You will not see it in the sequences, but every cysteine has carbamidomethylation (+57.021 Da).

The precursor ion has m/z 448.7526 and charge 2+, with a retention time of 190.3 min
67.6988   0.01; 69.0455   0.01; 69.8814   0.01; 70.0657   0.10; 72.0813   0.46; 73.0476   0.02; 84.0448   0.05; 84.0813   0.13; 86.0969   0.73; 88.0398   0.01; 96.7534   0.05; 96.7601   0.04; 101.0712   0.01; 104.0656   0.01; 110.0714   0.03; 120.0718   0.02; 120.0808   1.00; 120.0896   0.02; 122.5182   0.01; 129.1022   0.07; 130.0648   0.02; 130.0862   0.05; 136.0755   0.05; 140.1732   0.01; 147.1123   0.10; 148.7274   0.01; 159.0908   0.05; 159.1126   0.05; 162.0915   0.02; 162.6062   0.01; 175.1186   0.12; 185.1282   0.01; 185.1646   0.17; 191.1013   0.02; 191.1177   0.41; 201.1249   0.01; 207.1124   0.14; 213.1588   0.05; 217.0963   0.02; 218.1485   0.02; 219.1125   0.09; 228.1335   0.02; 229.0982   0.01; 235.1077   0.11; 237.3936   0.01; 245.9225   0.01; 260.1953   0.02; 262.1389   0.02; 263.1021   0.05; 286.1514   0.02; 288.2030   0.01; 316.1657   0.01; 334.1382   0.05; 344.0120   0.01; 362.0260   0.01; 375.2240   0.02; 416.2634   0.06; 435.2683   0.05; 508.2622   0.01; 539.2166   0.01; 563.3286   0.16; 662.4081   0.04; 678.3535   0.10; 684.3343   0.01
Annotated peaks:
- 175.1186: y1 +R
- 288.2030: y2 +I
- 435.2683: y3 +F
- 563.3286: y4 +Q
- 662.4081: y5 +V
- 375.2240: y6^2 +S
- 235.1077: b2 +FS
- 217.0963: b2-H2O
- 316.1657: b3-H2O
- 207.1124: a2
- 228.1335: internal VQ
- 72.0813: immonium V
- 84.0448: immonium Q-NH3
- 86.0969: immonium L/I
- 101.0712: immonium Q
- 120.0808: immonium F
Proposed sequence: FSVQFIR (confidence 0.99)
Modifications: none | Calculated monoisotopic mass: 895.4916 Da | Error: -1.0 ppm | Share of listed intensity explained: 58% | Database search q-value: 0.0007

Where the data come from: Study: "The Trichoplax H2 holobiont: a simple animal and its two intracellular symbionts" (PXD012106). The sample analysed here came from Trichoplax sp. H2. Recorded for this sample: material: whole animals. Proteins were subjected to digestion with trypsin. Spectra from Q Exactive, fragmentation method HCD.